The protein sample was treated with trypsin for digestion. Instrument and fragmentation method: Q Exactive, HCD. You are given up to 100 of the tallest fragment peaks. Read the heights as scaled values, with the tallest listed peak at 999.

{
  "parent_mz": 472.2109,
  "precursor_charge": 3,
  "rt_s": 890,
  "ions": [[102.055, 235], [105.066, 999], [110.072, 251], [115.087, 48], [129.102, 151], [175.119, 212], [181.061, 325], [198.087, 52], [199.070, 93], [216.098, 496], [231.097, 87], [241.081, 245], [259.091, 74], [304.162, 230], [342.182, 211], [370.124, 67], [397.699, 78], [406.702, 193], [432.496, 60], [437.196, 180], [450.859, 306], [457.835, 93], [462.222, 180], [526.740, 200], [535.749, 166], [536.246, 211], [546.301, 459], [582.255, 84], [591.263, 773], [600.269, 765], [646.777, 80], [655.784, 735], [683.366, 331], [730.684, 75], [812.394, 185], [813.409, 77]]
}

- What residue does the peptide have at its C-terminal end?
  Arginine, R.

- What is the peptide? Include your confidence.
  * SQEEEEHK(+114.04)ER, 0.99

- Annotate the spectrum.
  imm E at 102.055; imm H at 110.072; y1 at 175.119; b2-H2O at 198.087; b2-NH3 at 199.070; b2 at 216.098; internal EE-CO at 231.097; internal EE-H2O at 241.081; internal EE at 259.091; y2 at 304.162; y4++ at 342.182; y5-H2O++ at 397.699; y5++ at 406.702; y6-H2O++ at 462.222; y7-H2O++ at 526.740; y7++ at 535.749; y7++ isotope at 536.246; y3 at 546.301; y8-H2O++ at 591.263; y8++ at 600.269; y9-NH3++ at 655.784; y4 at 683.366; y5 at 812.394

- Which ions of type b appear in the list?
  b2.

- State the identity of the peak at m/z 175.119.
  At m/z 175.119 the ion is y1, which denotes the last residue (R), charge 1+.

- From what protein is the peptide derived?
  Baculoviral IAP repeat-containing protein 1a (Naip1, Q9QWK5), residues 37 to 46 (other genes whose proteins hold it: 2).